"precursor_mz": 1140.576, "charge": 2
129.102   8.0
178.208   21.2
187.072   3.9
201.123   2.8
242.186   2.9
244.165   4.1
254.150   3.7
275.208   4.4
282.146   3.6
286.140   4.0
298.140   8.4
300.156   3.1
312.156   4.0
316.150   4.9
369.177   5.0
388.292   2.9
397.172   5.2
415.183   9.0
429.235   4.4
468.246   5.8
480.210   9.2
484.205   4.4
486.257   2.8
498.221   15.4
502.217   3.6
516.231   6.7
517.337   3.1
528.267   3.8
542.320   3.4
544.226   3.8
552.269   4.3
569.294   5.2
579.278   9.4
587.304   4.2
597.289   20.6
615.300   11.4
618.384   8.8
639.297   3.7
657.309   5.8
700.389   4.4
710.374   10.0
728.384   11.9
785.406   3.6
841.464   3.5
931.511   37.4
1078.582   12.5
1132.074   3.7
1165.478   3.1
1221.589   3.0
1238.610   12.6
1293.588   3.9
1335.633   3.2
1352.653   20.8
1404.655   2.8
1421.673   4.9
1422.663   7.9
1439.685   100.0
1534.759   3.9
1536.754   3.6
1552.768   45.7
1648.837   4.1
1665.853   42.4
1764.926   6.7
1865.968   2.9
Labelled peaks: 129.10 is y1-H2O, 187.07 is b2, 201.12 is int TV, 242.19 is int LK, 275.21 is y2, 282.15 is b3-H2O, 286.14 is int GID, 298.14 is int DTV-H2O, 300.16 is b3, 316.15 is int DTV, 388.29 is y3, 397.17 is b4-H2O, 415.18 is b4, 429.24 is int IDTV, 498.22 is b5-H2O, 516.23 is b5, 517.34 is y4, 544.23 is int PSETE, 587.30 is a6, 597.29 is b6-H2O, 615.30 is b6, 618.38 is y5, 657.31 is int PSETEL, 700.39 is a7, 710.37 is b7-H2O, 728.38 is b7, 841.46 is b8, 931.51 is y8, 1078.58 is y9, 1132.07 is prec-NH3^2+, 1221.59 is y10-NH3, 1238.61 is y10, 1335.63 is y11-NH3, 1352.65 is y11, 1421.67 is y12-H2O, 1422.66 is y12-NH3, 1439.69 is y12, 1534.76 is y13-H2O, 1552.77 is y13, 1648.84 is y14-NH3, 1665.85 is y14, 1764.93 is y15, 1865.97 is y16
Putative peptide: EGIDTVLISNC[+57.0215]FPSETELKK
Certainty: near certain
Chemical formula: C99H162N24O35S
Matched intensity: 82%
Bond coverage: 15 of 19

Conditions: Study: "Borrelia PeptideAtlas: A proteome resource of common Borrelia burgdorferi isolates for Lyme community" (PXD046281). The sample was taken from Borreliella burgdorferi. Experimental condition: run type: fraction series; strain: B31-5A4; extract: total proteome, high pH reversed-phase fractionation; fraction: fraction 1.